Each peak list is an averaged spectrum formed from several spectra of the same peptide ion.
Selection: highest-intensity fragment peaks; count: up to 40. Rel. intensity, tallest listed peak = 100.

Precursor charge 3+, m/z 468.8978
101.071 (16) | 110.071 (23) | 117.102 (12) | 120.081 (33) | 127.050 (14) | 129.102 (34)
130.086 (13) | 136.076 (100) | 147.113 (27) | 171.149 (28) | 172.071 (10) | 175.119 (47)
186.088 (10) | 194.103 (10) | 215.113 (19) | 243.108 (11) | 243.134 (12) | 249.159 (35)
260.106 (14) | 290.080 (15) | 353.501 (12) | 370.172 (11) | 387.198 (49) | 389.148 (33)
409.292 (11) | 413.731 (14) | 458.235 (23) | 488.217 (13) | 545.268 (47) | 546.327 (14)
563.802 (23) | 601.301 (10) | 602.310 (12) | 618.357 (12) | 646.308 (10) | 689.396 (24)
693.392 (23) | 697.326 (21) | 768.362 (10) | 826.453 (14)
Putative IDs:
  VC[Carbamidomethyl]EVLASTSAPDR: 0.99
Modified residues: carbamidomethylation on C2 | Molecular formula: C57H97N17O22S | Calculated monoisotopic mass: 1403.6715 Da | Share of listed intensity explained: 31%
Peak identities:
101.071 (16) unknown | 110.071 (23) unknown | 117.102 (12) unknown | 120.081 (33) unknown | 127.050 (14) unknown | 129.102 (34) unknown
130.086 (13) unknown | 136.076 (100) unknown | 147.113 (27) unknown | 171.149 (28) unknown | 172.071 (10) unknown | 175.119 (47) y1
186.088 (10) unknown | 194.103 (10) y3^2+ | 215.113 (19) unknown | 243.108 (11) unknown | 243.134 (12) unknown | 249.159 (35) unknown
260.106 (14) b2 | 290.080 (15) unknown | 353.501 (12) unknown | 370.172 (11) y3-NH3 | 387.198 (49) y3 | 389.148 (33) b3
409.292 (11) unknown | 413.731 (14) unknown | 458.235 (23) y4 | 488.217 (13) b4 | 545.268 (47) y5 | 546.327 (14) unknown
563.802 (23) unknown | 601.301 (10) b5 | 602.310 (12) unknown | 618.357 (12) unknown | 646.308 (10) y6 | 689.396 (24) unknown
693.392 (23) unknown | 697.326 (21) unknown | 768.362 (10) unknown | 826.453 (14) unknown

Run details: Taxon: Escherichia coli. Fragmented by HCD.